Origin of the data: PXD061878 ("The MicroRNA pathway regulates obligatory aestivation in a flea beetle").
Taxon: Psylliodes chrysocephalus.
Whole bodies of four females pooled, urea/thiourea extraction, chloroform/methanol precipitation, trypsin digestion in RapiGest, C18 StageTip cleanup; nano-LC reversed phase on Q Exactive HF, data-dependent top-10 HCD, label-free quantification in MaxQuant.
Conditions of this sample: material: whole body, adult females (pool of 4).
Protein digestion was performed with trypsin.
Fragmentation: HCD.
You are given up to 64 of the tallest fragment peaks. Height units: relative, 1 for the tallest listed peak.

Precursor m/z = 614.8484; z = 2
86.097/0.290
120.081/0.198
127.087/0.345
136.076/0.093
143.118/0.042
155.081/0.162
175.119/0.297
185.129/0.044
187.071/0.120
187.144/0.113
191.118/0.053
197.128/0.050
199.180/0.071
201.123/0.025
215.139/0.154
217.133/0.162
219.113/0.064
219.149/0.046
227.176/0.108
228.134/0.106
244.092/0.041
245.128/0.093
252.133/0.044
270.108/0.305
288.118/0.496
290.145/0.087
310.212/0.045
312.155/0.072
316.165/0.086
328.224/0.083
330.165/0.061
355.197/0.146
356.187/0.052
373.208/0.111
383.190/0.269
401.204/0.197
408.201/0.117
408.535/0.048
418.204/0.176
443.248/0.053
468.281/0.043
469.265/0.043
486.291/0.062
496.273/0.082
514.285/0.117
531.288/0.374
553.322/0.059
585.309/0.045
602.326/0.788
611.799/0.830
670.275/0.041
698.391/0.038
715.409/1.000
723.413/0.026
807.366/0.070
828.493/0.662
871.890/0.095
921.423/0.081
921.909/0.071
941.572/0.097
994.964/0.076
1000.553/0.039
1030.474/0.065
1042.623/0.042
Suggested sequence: ADTLLLALQDR, 0.99
Mods: none
Molecular formula: C53H93N15O18
Calculated mass: 1227.6823 Da
Bonds covered: 9 of 10
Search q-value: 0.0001
Neutral mass: 1227.682 Da
Stretches of unproven order: A1-D2
Peak annotations: 175.12 = y1 | 290.15 = y2 | 418.20 = y3 | 531.29 = y4 | 602.33 = y5 | 715.41 = y6 | 828.49 = y7 | 941.57 = y8 | 1042.62 = y9 | 187.07 = b2 | 288.12 = b3 | 401.20 = b4 | 514.29 = b5 | 270.11 = b3-H2O | 383.19 = b4-H2O | 496.27 = b5-H2O | 373.21 = a4 | 486.29 = a5 | 185.13 = LA internal | 187.14 = TL-CO internal | 197.13 = TL-H2O internal | 199.18 = LL-CO internal | 215.14 = TL internal | 227.18 = LL internal | 244.09 = QD internal | 310.21 = TLL-H2O internal | 312.16 = DTL-H2O internal | 328.22 = TLL internal | 330.17 = DTL internal | 443.25 = DTLL internal | 86.10 = imm(L/I)